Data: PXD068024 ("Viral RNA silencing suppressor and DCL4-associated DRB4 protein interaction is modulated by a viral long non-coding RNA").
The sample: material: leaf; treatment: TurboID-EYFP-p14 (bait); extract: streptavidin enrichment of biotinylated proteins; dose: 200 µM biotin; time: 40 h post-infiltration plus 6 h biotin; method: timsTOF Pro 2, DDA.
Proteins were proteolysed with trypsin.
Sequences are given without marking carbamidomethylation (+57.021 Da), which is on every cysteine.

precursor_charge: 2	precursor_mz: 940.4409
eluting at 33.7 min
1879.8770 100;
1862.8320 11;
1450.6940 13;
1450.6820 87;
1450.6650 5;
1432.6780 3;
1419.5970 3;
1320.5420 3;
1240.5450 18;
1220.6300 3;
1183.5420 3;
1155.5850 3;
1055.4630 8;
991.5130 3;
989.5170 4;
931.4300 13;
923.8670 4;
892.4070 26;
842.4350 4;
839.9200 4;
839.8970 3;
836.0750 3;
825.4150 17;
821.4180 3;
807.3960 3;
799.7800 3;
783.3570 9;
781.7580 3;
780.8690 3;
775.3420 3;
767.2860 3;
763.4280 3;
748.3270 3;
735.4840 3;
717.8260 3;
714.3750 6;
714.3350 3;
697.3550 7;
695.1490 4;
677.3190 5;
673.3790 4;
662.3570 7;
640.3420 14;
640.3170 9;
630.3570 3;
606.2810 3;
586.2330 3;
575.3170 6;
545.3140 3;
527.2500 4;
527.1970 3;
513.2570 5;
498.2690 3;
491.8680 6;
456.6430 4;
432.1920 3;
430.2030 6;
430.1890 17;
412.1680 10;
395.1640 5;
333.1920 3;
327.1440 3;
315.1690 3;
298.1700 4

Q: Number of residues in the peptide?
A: The peptide has 16 residues.

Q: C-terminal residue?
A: Residue: lysine (K).

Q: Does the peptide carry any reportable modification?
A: No.

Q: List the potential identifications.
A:
1. SNIDPIGQYSDDEIWK [90%]
2. SNIDPLGQYSDDEIWK [5%]

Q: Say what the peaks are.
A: 315.1690 is b3, 333.1920 is y2, 430.1890 is b4, 527.2500 is b5, 575.3170 is y4, 640.3420 is b6, 677.3190 is y11++, 697.3550 is b7, 783.3570 is y13++, 807.3960 is b8-H2O, 825.4150 is b8, 839.8970 is y14++, 892.4070 is y7, 931.4300 is precursor-H2O++, 1055.4630 is y8, 1183.5420 is y9, 1240.5450 is y10, 1432.6780 is y12-H2O, 1450.6820 is y12, 1879.8770 is precursor

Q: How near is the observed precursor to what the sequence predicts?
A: Error in ppm: +2.0 (calculated m/z 940.4391).